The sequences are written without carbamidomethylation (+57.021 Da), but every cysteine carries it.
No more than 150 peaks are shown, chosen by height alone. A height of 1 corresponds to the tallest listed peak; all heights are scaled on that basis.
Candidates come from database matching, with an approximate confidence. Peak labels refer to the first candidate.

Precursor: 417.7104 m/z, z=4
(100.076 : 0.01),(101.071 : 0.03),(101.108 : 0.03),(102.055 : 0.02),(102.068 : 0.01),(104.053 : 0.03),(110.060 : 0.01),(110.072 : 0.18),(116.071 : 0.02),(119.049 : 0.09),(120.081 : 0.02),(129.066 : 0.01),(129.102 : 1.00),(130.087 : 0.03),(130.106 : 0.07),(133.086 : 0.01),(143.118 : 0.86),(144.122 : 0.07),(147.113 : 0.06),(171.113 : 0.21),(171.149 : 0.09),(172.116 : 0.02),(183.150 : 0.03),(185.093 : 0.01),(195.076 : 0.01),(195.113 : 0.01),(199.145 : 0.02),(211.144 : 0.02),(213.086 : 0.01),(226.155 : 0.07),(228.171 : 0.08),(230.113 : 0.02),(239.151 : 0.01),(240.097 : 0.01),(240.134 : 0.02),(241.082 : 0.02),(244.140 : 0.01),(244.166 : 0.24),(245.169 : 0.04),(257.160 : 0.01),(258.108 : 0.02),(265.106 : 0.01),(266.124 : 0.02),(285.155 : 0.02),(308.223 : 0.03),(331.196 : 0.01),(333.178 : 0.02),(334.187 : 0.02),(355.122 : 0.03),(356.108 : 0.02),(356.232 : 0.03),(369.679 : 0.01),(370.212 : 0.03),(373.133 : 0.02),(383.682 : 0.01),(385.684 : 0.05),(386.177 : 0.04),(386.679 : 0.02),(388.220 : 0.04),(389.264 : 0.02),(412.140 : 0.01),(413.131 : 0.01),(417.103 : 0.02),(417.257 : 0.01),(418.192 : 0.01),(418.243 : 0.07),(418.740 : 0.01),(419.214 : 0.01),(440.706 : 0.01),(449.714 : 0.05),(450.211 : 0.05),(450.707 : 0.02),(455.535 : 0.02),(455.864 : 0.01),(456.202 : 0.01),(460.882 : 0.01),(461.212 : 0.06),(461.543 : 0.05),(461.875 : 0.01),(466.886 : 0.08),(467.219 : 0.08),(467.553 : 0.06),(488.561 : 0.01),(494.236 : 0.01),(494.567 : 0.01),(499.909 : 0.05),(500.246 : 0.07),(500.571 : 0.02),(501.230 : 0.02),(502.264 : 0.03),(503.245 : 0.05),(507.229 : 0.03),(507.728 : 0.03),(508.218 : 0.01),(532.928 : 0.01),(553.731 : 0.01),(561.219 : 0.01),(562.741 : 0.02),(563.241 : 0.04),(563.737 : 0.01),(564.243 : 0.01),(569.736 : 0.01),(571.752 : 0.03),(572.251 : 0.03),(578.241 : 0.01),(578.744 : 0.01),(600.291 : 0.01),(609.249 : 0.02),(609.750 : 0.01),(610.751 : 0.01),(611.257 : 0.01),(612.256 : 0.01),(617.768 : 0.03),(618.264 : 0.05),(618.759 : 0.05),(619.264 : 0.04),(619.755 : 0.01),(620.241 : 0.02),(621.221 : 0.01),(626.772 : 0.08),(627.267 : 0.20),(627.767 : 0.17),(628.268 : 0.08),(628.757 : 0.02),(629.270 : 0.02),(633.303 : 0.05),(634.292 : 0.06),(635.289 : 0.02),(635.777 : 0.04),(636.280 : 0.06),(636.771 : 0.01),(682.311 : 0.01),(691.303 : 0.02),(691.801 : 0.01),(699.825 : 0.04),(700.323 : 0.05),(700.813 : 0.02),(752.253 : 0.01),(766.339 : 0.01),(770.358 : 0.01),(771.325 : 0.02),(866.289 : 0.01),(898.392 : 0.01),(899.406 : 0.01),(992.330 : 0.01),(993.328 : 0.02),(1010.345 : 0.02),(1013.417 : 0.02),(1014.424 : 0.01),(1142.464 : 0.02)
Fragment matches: 147.113 [y1] | 244.166 [y2] | 331.196 [y3] | 388.220 [y4] | 502.264 [y5] | 633.303 [y6] | 770.358 [y7] | 385.684 [y7^2+] | 449.714 [y9^2+] | 507.229 [y10^2+] | 571.752 [y11^2+] | 635.777 [y12^2+] | 699.825 [y13^2+] | 466.886 [y13^3+] | 499.909 [y14^3+] | 532.928 [y15^3+] | 171.113 [b2] | 129.102 [y1-18] | 130.087 [y1-17] | 226.155 [y2-18] | 370.212 [y4-18] | 440.706 [y9-18^2+] | 562.741 [y11-18^2+] | 563.241 [y11-17^2+] | 626.772 [y12-18^2+] | 627.267 [y12-17^2+] | 143.118 [a2] | 129.066 [int GA] | 171.149 [int VV-28] | 185.093 [int SP] | 199.145 [int VV] | 228.171 [int VK] | 230.113 [int QE-28] | 240.097 [int QE-18] | 257.160 [int KQ] | 258.108 [int QE] | 266.124 [int GAH] | 355.122 [int QEN[Deamidated]-18] | 356.232 [int VKQ] | 373.133 [int QEN[Deamidated]] | 501.230 [int KQEN[Deamidated]] | 101.071 [immonium Q] | 101.108 [immonium K] | 102.055 [immonium E] | 104.053 [immonium M] | 110.072 [immonium H] | 130.106 [y1-18 13C] | 144.122 [a2 13C] | 172.116 [b2 13C] | 245.169 [y2 13C] | 467.219 [y13^3+ 13C] | 467.553 [y13^3+ 13C2] | 500.246 [y14^3+ 13C] | 507.728 [y10^2+ 13C] | 563.737 [y11-17^2+ 13C] | 564.243 [y11-17^2+ 13C2] | 572.251 [y11^2+ 13C] | 627.767 [y12-17^2+ 13C] | 628.268 [y12-17^2+ 13C2] | 636.280 [y12^2+ 13C] | 700.323 [y13^2+ 13C]
Possible peptides:
#1 AVVKQEN[Deamidated]GAHMNGSPK	65%
#2 AVVKQENGAHMN[Deamidated]GSPK	35%
Too few site-determining ions to place the modification firmly.
Taxon: Marchantia polymorpha | Observed mass: 1666.812 Da

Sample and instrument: Species sampled: Marchantia polymorpha. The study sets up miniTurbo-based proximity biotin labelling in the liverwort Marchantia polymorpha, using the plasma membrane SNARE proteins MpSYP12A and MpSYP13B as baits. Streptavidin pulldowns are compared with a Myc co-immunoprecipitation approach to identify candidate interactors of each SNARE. The enzyme used for digestion was trypsin. Fragmentation by HCD; spectra measured on Q Exactive.